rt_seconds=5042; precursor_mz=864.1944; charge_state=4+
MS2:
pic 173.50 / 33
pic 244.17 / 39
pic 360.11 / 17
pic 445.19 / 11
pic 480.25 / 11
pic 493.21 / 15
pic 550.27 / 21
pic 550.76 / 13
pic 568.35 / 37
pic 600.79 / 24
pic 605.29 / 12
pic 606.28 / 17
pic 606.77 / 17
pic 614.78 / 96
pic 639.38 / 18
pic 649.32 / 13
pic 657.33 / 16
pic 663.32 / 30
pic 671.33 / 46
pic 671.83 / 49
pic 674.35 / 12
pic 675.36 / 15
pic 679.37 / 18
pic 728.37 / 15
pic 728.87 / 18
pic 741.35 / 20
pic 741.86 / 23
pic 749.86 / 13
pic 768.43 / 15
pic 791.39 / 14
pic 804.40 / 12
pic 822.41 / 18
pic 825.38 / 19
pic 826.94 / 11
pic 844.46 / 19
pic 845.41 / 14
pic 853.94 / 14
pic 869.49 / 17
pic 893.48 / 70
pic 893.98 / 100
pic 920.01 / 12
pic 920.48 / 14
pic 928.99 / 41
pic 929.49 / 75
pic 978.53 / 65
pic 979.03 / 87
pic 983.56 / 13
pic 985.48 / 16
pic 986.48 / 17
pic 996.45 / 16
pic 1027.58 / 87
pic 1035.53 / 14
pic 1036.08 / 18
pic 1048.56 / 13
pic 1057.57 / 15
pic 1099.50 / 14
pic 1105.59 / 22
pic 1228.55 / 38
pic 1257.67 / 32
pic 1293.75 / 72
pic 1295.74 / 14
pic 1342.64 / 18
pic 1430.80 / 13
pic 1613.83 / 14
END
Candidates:
* IWHHTFYNELR(cit)VAPEEHPTLLTEAPLNPK, 0.99
Mods: citrullination on R11 | Monoisotopic mass: 3452.7517 Da | Observed mass: 3452.748 Da | Order taken from the database: I1-F6, P14-E16, P18-T22, P25-N27, P28-K29
Ion assignments:
- y16^2 13C, 893.98
- b9^2, 614.78
- y18^2 13C, 979.03
- y17^2 13C, 929.49
- y12, 1293.75
- y16^2, 893.48
- y18^2, 978.53
- b10^2 13C, 671.83
- b10^2, 671.33
- y17^2, 928.99
- y2, 244.17
- b9, 1228.55
- y5, 568.35
- b11-NH3^2 13C, 741.86
- b8^2, 550.27
- b11-NH3^2, 741.35
- b6, 822.41
- y6, 639.38
- b7 13C, 986.48
- b5-H2O, 657.33
- b7, 985.48
- internal-PEEH, 493.21
- y7, 768.43
- y17-NH3^2, 920.48
- b8, 1099.50
- y19-NH3^2, 1048.56
- y13, 1430.80
- b11^2, 749.86
- b6-H2O, 804.40

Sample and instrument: The sample originates from Sus scrofa. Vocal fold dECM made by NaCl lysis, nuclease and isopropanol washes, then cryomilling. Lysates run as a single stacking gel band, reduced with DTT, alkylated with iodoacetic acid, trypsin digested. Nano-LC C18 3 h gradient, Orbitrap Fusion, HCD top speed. Experimental condition: material: vocal fold; treatment: decellularized. Digestion: trypsin. Analysis was carried out on Orbitrap Fusion.